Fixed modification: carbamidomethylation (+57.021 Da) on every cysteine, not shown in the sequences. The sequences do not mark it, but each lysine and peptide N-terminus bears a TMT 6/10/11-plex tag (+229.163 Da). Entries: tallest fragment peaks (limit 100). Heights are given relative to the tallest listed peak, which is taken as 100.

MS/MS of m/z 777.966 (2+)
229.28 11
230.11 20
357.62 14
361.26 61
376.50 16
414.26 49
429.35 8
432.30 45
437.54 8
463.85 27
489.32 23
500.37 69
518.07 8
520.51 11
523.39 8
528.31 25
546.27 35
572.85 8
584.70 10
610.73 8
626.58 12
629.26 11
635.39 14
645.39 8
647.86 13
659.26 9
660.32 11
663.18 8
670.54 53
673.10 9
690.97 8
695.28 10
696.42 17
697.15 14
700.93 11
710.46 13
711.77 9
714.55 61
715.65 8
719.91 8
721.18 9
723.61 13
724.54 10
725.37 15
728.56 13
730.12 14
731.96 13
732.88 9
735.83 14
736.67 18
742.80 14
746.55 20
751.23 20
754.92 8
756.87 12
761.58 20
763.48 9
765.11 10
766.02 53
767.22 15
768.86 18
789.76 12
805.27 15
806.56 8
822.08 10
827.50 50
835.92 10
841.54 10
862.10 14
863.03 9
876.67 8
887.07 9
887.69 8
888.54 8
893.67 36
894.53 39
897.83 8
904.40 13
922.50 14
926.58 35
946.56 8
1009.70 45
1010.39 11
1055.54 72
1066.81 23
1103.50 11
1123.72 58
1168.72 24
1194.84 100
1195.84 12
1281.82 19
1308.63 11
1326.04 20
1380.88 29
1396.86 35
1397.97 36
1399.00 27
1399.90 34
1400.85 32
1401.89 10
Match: MAGGPALVELLVR 0.99
Modifications: only the fixed ones
Calculated monoisotopic mass: 1553.9166 Da
Bond coverage: 11 of 12
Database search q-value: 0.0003
Protein: mitogen-activated protein kinase kinase kinase (PAPYR_7986, A0ABQ8UD21)
Observed mass: 1553.917 Da
Order not fixed by the main ion series: P5-A6
Annotated peaks:
ion	m/z
b1+	361.26
b2-H2O+	414.26
b2+	432.30
b3+	489.32
y4+	500.37
b4-H2O+	528.31
b4+	546.27
b6-H2O+	696.42
y6-H2O+	710.46
b6+	714.55
b6+ isotope	715.65
y6+	728.56
precursor-H2O++	768.86
b7+	827.50
y7+	841.54
b8+	926.58
y9+	1009.70
b9+	1055.54
y10+	1066.81
y11+	1123.72
b10+	1168.72
y12+	1194.84
y12+ isotope	1195.84
b11+	1281.82
b12+	1380.88

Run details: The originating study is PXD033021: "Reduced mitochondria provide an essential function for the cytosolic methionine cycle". The specimen is from Paratrimastix pyriformis. The sample: material: cells; tmt channels: differential centrifugation subcellular fractions (LOPIT). Enzymatic digestion was performed using trypsin. Instrument: Orbitrap Fusion, CID. Low-resolution MS/MS; allow 0.5 m/z on fragment masses.